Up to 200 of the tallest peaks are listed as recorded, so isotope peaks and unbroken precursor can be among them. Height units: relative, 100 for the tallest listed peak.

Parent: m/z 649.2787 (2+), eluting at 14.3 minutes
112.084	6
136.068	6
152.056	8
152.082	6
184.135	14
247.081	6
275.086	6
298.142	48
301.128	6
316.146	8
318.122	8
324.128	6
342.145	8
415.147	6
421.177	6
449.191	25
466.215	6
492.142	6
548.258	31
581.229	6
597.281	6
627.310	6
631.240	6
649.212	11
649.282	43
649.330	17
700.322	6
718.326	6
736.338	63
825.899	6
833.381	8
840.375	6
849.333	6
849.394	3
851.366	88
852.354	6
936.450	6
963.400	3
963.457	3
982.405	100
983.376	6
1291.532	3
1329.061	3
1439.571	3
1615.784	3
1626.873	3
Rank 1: DSIMDSTVNC[+57.0215]R
Probability correct: 99%
Molecular formula: C49H84N16O21S2; Mass error: -0.8 ppm; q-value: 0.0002; Measured neutral mass: 1296.543 Da; Order taken from the database: D1-I3, S6-T7, C10-R11
Labelled peaks:
ion	m/z
y_8	982.405
y_7	851.366
y_6	736.338
b_3-H2O	298.142
y_4	548.258
y_3	449.191
b_3	316.146
y_2-NH3	318.122
b_6-H2O	631.240
y_6-H2O	718.326
b_9	963.400

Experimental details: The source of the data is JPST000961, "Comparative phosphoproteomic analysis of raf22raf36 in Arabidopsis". The sample was prepared from Arabidopsis thaliana. Digestion protease: trypsin. Spectrometer: TripleTOF 5600.